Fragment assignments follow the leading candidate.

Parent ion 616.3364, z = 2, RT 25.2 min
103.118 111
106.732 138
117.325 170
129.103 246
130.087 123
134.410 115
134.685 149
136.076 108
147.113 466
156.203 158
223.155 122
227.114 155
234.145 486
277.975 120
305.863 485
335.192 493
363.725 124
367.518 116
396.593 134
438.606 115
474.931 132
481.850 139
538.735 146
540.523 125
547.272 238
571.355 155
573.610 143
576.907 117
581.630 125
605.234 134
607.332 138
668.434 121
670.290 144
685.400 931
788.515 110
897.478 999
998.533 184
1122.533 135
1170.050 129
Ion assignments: 897.478 b8, 685.400 b6, 335.192 y3, 234.145 y2, 147.113 y1, 129.103 y1-H2O, 547.272 y5, 998.533 b9, 571.355 b5, 227.114 b2-NH3, 607.332 precursor-H2O++, 130.087 y1-NH3
Top hit: SRITINPDTSK
Reliability: 99%
Other contenders: nothing close
Precursor error: +1.2 ppm; Explained intensity: 54%; Bonds covered: 5 of 10; Source protein: Immunoglobulin heavy variable 6-1 (IGHV6-1, A0A0B4J1U7); Position in protein: 89-99; Protein's organism: Homo sapiens; Precursor neutral mass: 1230.658 Da; Residues the ladder does not order: S1-I5, P7-D8

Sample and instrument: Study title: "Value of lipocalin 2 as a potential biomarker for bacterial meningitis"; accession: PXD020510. Species of origin: Homo sapiens. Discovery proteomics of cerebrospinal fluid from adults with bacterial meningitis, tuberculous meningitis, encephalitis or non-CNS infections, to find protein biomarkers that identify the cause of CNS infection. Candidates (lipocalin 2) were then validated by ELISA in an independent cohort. Protein digestion was performed with trypsin. The experiment used Q Exactive HF as its mass spectrometer.